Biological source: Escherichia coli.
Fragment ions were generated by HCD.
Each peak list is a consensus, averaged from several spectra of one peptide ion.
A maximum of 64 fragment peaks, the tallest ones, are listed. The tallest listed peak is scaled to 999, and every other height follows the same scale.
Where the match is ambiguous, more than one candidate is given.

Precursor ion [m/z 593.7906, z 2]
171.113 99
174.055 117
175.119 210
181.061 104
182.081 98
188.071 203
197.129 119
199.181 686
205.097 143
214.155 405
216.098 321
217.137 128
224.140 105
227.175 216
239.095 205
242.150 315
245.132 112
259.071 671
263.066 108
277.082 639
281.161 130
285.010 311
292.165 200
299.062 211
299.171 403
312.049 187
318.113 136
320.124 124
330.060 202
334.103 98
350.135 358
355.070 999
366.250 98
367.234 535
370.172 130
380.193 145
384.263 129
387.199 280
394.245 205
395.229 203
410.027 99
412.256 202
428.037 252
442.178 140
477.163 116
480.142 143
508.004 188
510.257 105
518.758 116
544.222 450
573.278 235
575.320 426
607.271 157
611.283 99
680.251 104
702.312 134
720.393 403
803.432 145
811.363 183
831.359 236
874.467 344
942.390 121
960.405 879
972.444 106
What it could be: {"LIEEEWPDR": 0.99}
PTMs: none | Elemental formula: C53H79N13O18 | Theoretical neutral mass: 1185.5666 Da | Matched intensity: 19% | Protein's organism: Escherichia coli | Order not shown by the fragments: P7-D8
Annotation:
171.113 99 none
174.055 117 none
175.119 210 y1
181.061 104 none
182.081 98 none
188.071 203 none
197.129 119 none
199.181 686 a2
205.097 143 none
214.155 405 none
216.098 321 none
217.137 128 none
224.140 105 none
227.175 216 b2
239.095 205 none
242.150 315 none
245.132 112 none
259.071 671 none
263.066 108 none
277.082 639 none
281.161 130 none
285.010 311 none
292.165 200 none
299.062 211 none
299.171 403 none
312.049 187 none
318.113 136 none
320.124 124 none
330.060 202 none
334.103 98 none
350.135 358 none
355.070 999 none
366.250 98 none
367.234 535 none
370.172 130 y3-NH3
380.193 145 none
384.263 129 none
387.199 280 y3
394.245 205 none
395.229 203 none
410.027 99 none
412.256 202 none
428.037 252 none
442.178 140 none
477.163 116 none
480.142 143 none
508.004 188 none
510.257 105 none
518.758 116 none
544.222 450 none
573.278 235 y4
575.320 426 none
607.271 157 none
611.283 99 none
680.251 104 none
702.312 134 none
720.393 403 none
803.432 145 none
811.363 183 none
831.359 236 y6
874.467 344 none
942.390 121 y7-H2O
960.405 879 y7
972.444 106 none